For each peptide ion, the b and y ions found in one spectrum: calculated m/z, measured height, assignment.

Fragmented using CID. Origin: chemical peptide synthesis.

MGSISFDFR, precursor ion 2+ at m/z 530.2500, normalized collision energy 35
175.1190 20 y1
189.0692 50 b2
276.1013 110 b3
322.1874 380 y2
389.1853 110 b4
436.2191 30 y7^2
437.2143 110 y3
464.7298 60 y8^2
476.2173 80 b5
584.2827 300 y4
623.2858 10 b6
671.3148 999 y5
738.3127 220 b7
784.3988 210 y6
871.4308 190 y7
928.4523 240 y8

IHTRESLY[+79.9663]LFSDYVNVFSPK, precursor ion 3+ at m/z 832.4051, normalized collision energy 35
244.1656 50 y2
319.1745 10 b5^2
331.1976 170 y3
362.6905 10 b6^2
478.2660 50 y4
508.2990 10 b4
534.7717 20 y9^2
540.7473 130 b8^2
577.3344 30 y5
578.2877 30 y10^2
597.2894 170 b9^2
637.3416 20 b5
651.8219 40 y11^2
670.8235 240 b10^2
691.3774 150 y6
708.3639 30 y12^2
714.3396 150 b11^2
724.3737 30 b6
771.8530 190 b12^2
790.4457 270 y7
837.4577 20 b7
853.3847 120 b13^2
886.4208 10 y14^2
902.9189 230 b14^2
929.9368 40 y15^2
953.5091 150 y8
959.9404 50 b15^2
1009.4746 220 b16^2
1068.5360 90 y9
1072.5087 20 y17^2
1080.4874 40 b8
1083.0088 999 b17^2
1123.0325 20 y18^2
1126.5248 180 b18^2
1155.5681 260 y10
1175.0511 70 b19^2
1191.5619 50 y19^2
1193.5714 60 b9
1302.6365 60 y11
1415.7206 20 y12

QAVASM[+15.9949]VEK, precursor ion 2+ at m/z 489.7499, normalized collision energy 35
147.1128 214 y1
200.1030 143 b2
276.1554 357 y2
299.1714 143 b3
340.6678 143 y6^2
375.2238 143 y3
390.2020 428 y7^2
425.7206 143 y8^2
457.2405 285 b5
522.2592 285 y4
604.2759 71 b6
609.2913 999 y5
680.3284 856 y6
703.3444 428 b7
779.3968 285 y7
832.3869 143 b8
850.4339 71 y8

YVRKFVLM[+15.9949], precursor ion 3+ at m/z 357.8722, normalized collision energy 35
166.0532 189 y1
263.1390 27 b2
279.1373 54 y2
397.2396 81 b6^2
405.2387 81 y6^2
453.7816 999 b7^2
454.7729 135 y7^2

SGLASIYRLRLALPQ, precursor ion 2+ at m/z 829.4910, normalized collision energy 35
244.1292 195 y2
258.1448 61 b3
329.1819 61 b4
357.2133 97 y3
416.2140 49 b5
428.2504 12 y4
483.8140 37 y8^2
529.2980 49 b6
559.3275 487 b10^2
565.3456 61 y9^2
615.8695 134 b11^2
621.8877 158 y10^2
651.3881 573 b12^2
665.4037 110 y11^2
692.3614 134 b7
697.4355 195 y6
700.9222 158 y12^2
707.9301 999 b13^2
756.4565 779 b14^2
757.4643 426 y13^2
785.9750 219 y14^2
810.5196 292 y7
848.4625 231 b8
961.5466 85 b9
966.6207 61 y8
1117.6477 85 b10
1129.6841 61 y9
1230.7317 24 b11
1242.7681 24 y10
1301.7688 24 b12
1400.8373 24 y12
1414.8529 37 b13
1511.9056 49 b14
1513.9213 61 y13

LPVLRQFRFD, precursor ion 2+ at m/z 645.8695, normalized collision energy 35
211.1441 30 b2
281.1132 20 y2
310.2125 70 b3
423.2966 30 b4
427.7660 30 b7^2
434.7249 20 y6^2
437.2143 40 y3
491.2669 90 y7^2
505.8165 999 b8^2
540.8011 50 y8^2
579.3977 659 b5
584.2827 90 y4
589.3275 579 y9^2
707.4563 40 b6
712.3413 140 y5
854.5247 90 b7
868.4424 10 y6
981.5265 20 y7
1157.6942 40 b9

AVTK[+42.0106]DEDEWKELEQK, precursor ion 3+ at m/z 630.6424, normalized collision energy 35
272.1605 30 b3
275.1714 20 y2
343.6714 10 b6^2
387.7214 20 y6^2
404.2140 10 y3
442.2660 40 b4
480.7611 60 y7^2
517.2980 40 y4
545.2824 60 y8^2
557.2930 20 b5
558.7458 30 b9^2
602.7958 80 y9^2
622.7933 40 b10^2
646.3406 30 y5
667.3171 30 y10^2
686.3356 10 b6
687.3146 20 b11^2
724.8306 170 y11^2
774.4356 20 y6
801.3625 10 b7
808.3779 30 b13^2
809.8834 160 y12^2
860.4072 999 y13^2
872.4072 40 b14^2
930.4051 10 b8

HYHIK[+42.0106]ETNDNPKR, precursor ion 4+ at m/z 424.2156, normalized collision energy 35
146.7343 10 b3^3
175.1190 130 y1
200.6370 270 y3^2
219.5979 70 b3^2
257.6584 340 y4^2
276.1399 20 b4^2
282.1472 60 y7^3
284.1451 200 b6^3
301.1295 150 b2
303.2139 60 y2
315.1719 70 y5^2
317.8276 20 b7^3
361.1927 340 b5^2
372.1934 80 y6^2
381.8633 100 y9^3
394.1842 60 b9^3
400.2667 589 y3
438.1884 280 b3
465.2443 70 y11^3
476.2378 80 b7^2
487.2385 879 y8^2
507.2478 30 b12^3
514.3096 220 y4
519.5987 619 y12^3
533.2593 200 b8^2
551.2725 100 b4
572.2913 999 y9^2
590.7727 549 b9^2
629.3365 300 y5
647.7942 80 b10^2
721.3780 90 b5
743.3795 50 y6
844.4272 30 y7
850.4206 50 b6

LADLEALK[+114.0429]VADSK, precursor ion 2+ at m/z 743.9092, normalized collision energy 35
234.1448 290 y2
300.1554 210 b3
349.1718 440 y3
381.2112 20 y6^2
413.2395 100 b4
420.2089 390 y4
437.7533 60 y7^2
473.2718 40 y8^2
484.7742 30 b8^2
519.2773 739 y5
534.3084 10 b9^2
537.7931 50 y9^2
542.2820 250 b5
569.8270 40 b10^2
594.3351 220 y10^2
613.3192 410 b6
627.3405 50 b11^2
651.8486 340 y11^2
670.8564 110 b12^2
687.3672 370 y12^2
726.4033 999 b7
761.4152 869 y6
874.4993 529 y7
945.5364 829 y8
968.5411 420 b8
1067.6095 340 b9
1074.5790 470 y9
1138.6466 549 b10
1187.6631 100 y10
1253.6736 390 b11
1302.6899 80 y11
1340.7056 70 b12

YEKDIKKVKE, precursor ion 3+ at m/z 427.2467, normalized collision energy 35
148.0604 20 y1
268.6212 10 b4^2
276.1554 40 y2
293.1132 30 b2
316.2105 60 y5^2
372.7525 999 y6^2
375.2238 50 y3
389.2107 80 b6^2
421.2082 70 b3
453.2582 30 b7^2
494.3135 300 y8^2
502.7924 210 b8^2
503.3188 220 y4
536.2351 599 b4
558.8348 170 y9^2
566.8398 300 b9^2
631.4138 190 y5
649.3192 30 b5

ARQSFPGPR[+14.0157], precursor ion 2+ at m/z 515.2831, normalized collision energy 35
189.1346 100 y1
220.6344 20 y4^2
228.1455 160 b2
286.1874 60 y2
337.6847 20 y6^2
343.2088 80 y3
344.1823 30 b6^2
356.2041 60 b3
372.6930 30 b7^2
401.7140 20 y7^2
421.2194 20 b8^2
440.2616 999 y4
443.2361 100 b4
479.7645 80 y8^2
587.3300 240 y5
590.3045 669 b5
674.3621 410 y6
687.3573 50 b6
744.3787 480 b7
802.4206 729 y7
841.4315 230 b8

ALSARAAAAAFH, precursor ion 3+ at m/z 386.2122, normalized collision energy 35
185.1284 90 b2
321.1901 30 b7^2
356.7086 60 b8^2
374.1823 20 y3
443.2381 30 y9^2
445.2194 20 y4
486.7541 999 y10^2
516.2565 30 y5